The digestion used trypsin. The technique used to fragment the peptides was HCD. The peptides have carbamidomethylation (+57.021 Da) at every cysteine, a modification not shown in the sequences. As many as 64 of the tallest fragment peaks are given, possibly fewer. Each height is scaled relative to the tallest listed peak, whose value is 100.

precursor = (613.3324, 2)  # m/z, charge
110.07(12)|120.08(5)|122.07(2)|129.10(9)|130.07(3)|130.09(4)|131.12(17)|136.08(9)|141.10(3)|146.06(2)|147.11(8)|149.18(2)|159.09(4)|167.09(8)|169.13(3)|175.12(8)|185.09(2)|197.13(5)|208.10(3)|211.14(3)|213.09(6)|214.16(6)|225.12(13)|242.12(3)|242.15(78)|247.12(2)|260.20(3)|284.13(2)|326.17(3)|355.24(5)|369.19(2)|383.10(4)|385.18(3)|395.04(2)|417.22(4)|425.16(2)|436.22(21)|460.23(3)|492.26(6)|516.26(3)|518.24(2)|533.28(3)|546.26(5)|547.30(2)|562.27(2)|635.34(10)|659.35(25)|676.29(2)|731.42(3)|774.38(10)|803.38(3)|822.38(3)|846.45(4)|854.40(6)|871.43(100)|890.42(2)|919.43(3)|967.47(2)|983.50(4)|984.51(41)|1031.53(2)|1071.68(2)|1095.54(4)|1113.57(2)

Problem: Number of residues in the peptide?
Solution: A total of 10 residues.

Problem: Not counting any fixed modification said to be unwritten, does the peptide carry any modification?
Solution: Modifications to report: none.

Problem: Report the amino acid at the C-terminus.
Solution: It is arginine (R).

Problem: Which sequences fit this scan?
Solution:
1. IQLPDLENQR (confidence 0.99)

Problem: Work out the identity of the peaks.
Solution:
y1 175.12
int PD-CO 185.09
int LP 211.14
int PD 213.09
a2 214.16
b2-NH3 225.12
b2 242.15
int LPD 326.17
b3 355.24
y3 417.22
y7^2 436.22
y4 546.26
y5 659.35
y6 774.38
y7-NH3 854.40
y7 871.43
y8 984.51
y9-NH3 1095.54

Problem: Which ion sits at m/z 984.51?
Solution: At m/z 984.51 the ion is y8, which denotes the last 8 residues (LPDLENQR), charge 1+.

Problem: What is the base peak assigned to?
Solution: The identity of the m/z 871.43 peak is y7: the last 7 residues (PDLENQR), charge 1+.

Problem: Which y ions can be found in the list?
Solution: y1, y3, y4, y5, y6, y7 and y8.

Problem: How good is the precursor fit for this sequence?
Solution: The m/z calculates to 613.3304, so the error is +3.3 ppm.